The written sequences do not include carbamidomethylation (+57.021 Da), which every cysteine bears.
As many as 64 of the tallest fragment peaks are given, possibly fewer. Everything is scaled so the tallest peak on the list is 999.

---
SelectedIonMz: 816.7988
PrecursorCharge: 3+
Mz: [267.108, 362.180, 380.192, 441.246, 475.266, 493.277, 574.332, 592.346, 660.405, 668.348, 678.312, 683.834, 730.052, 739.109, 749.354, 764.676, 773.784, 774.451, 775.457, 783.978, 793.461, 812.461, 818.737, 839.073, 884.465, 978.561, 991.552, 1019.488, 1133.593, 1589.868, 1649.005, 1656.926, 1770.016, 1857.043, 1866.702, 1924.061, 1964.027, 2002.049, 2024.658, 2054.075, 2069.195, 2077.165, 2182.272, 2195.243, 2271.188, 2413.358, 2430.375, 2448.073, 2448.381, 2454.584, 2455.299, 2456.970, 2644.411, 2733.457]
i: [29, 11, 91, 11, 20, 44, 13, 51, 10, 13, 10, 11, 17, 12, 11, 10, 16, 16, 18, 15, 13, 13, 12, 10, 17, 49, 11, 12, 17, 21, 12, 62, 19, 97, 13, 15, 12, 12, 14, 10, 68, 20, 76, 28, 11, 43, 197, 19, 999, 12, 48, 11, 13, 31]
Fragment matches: 1133.593 is y(10)+, 1656.926 is y(15)+, 1770.016 is y(16)+ +I, 1857.043 is y(17)+ +S, 978.561 is y(18)++ +V, 2069.195 is y(19)+ +L, 2182.272 is y(20)+ +L, 773.784 is y(21)+++ +H, 267.108 is b(2)+ +EH, 380.192 is b(3)+ +L, 493.277 is b(4)+ +L, 592.346 is b(5)+ +V, 991.552 is b(18)++, 362.180 is b(3)-H2O+, 475.266 is b(4)-H2O+, 574.332 is b(5)-H2O+, 774.451 is b(7)-H2O+, 2077.165 is b(19)-H2O+, 2448.381 is p+
Candidate: EHLLVSIPLLISHLEAESIVVH 90%
Mods: none | Monoisotopic mass: 2447.3788 Da | Precursor mass error: -1.7 ppm | Bond coverage: 9 of 21 | Source protein: Exportin-2 (Cse1l, Q9ERK4) | Residues: 498-519 | Precursor neutral mass: 2447.375 Da | Peptide ends: one end was not made by the enzyme | Order taken from the database: P8-S12, H13-S18, I19-H22

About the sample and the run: The biological material was derived from Mus musculus. Conditions of this sample: treatment: proximity-dependent biotinylation of Lima1 interactors; extract: anti-biotin antibody enrichment of biotinylated peptides. Protease used: trypsin. MS/MS acquired on timsTOF Pro. Where isotope peaks gave a fragment's charge, it was converted to its singly charged m/z.